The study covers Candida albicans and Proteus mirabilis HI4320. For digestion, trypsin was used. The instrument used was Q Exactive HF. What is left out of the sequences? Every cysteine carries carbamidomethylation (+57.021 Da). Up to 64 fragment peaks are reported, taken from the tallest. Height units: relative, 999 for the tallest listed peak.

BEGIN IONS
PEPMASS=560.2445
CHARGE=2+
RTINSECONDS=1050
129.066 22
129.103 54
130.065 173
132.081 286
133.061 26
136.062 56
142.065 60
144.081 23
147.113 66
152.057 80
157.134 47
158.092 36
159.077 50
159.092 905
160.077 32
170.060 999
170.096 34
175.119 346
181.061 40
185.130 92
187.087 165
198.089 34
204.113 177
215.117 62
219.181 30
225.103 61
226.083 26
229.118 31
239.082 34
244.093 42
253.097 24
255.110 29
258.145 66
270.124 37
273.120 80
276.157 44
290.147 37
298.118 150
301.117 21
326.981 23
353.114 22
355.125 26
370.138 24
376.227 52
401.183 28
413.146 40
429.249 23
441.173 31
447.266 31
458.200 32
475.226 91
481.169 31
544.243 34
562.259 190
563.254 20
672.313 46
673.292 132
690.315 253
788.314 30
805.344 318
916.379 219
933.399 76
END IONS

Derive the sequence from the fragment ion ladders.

The precursor at m/z 560.2445 with charge 2+ has a neutral mass of 1118.474 Da.

Here is the y series, read from the C-terminus and starting from water plus a proton (19.018):
y1 175.119: +156.101 = R
y2 290.147: +115.028 = D
y4 475.226: +185.079 = maybe A + N, or G + Q; order not shown
y5 562.259: +87.033 = S
y6 690.315: +128.056 = Q
y7 805.344: +115.029 = D
y8 933.399: +128.055 = Q
How far from the last y ion to MH+? 186.08 = W

Partial sequence: WQDQS[185.079]DR.

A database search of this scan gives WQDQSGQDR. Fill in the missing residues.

185.079 = GQ (calculated 185.080)
Total: 1118.474 Da calculated, 1118.474 Da from the precursor.

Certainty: almost certain
Interpreted peaks:
175.119	y1
290.147	y2
475.226	y4
562.259	y5
690.315	y6
805.344	y7
933.399	y8
158.092	y1-NH3
273.120	y2-NH3
401.183	y3-NH3
458.200	y4-NH3
544.243	y5-H2O
672.313	y6-H2O
673.292	y6-NH3
788.314	y7-NH3
916.379	y8-NH3
298.118	b2-NH3
413.146	b3-NH3
244.093	internal-QD
301.117	internal-GQD
159.092	immonium W